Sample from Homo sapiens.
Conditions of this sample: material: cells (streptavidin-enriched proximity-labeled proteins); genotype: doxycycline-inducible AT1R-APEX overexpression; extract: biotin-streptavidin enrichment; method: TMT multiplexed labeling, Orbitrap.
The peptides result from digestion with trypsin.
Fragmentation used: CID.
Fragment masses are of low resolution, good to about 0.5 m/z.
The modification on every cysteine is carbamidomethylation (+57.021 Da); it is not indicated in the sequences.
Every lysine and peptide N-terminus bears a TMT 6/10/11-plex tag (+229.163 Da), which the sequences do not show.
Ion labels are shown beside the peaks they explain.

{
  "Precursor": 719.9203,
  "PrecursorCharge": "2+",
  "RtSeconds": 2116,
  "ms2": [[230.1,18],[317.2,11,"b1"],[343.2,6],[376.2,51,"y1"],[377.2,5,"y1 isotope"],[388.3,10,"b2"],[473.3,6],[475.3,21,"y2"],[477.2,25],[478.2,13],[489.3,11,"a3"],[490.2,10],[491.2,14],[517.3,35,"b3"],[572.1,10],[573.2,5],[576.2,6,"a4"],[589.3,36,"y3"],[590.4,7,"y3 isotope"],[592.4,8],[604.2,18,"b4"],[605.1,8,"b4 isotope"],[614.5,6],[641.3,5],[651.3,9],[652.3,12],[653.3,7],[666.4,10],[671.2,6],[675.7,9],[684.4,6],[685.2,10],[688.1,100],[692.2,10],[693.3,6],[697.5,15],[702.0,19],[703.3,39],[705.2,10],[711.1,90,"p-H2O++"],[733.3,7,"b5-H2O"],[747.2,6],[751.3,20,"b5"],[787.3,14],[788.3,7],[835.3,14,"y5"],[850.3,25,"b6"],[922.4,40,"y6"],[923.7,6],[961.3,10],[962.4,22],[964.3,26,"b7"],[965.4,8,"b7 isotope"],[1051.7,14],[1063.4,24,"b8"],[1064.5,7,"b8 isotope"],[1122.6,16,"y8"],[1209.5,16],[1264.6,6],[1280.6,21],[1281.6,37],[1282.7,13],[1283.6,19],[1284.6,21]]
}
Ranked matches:
1) SAESFVNVK (confidence 99%)
PTMs: only the fixed ones; Theoretical neutral mass: 1437.8233 Da; Mass error: +1.9 ppm; Share of listed intensity explained: 45%; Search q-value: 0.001; Protein's organism: Homo sapiens; Peptide ends: one end was not made by the enzyme